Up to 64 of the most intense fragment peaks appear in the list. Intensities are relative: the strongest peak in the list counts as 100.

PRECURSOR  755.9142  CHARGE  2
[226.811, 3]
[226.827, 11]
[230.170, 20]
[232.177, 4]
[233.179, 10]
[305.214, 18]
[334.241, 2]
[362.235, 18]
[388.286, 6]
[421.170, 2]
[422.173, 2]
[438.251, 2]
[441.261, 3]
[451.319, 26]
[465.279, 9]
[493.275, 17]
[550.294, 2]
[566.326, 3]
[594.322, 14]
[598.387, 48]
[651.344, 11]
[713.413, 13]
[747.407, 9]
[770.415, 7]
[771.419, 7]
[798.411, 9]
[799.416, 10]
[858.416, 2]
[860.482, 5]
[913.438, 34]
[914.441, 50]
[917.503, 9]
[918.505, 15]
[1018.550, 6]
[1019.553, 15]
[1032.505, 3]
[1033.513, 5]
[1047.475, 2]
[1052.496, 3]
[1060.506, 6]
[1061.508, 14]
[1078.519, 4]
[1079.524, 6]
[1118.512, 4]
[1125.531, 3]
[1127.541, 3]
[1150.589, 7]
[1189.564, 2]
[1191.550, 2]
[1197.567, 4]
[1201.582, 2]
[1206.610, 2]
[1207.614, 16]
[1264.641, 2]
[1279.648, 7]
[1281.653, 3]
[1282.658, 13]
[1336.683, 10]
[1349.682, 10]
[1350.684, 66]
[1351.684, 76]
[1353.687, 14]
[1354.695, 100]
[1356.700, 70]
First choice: (+304.21)-GMTGFDFK(+304.21) - 0.99
Theoretical neutral mass: 1509.8147 Da | Precursor error: -0.6 ppm | Explained intensity: 30% | Bonds covered: 7 of 7 | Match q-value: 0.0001 | Protein match: Large ribosomal subunit protein uL2 (rplB, Q6MJ17)
Fragment matches: 305.214: tag ion, 334.241: a1, 362.235: b1, 421.170: int(TGFD), 451.319: y1, 465.279: a2, 493.275: b2, 566.326: a3, 594.322: b3, 598.387: y2, 651.344: b4, 713.413: y3, 747.407: prec-NH3++, 770.415: a5, 798.411: b5, 860.482: y4, 913.438: b6, 917.503: y5, 1018.550: y6, 1032.505: a7, 1060.506: b7

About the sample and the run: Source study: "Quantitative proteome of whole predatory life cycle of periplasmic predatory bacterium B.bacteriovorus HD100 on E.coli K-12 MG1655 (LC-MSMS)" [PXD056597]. Organism of origin: Bdellovibrio bacteriovorus HD100. Recorded for this sample: strain: HD100 and K-12 MG1655; material: cell pellet; genotype: wild type; medium: Ca/HEPES buffer. Enzymatic digestion was performed using trypsin. The data come from Orbitrap Fusion Lumos.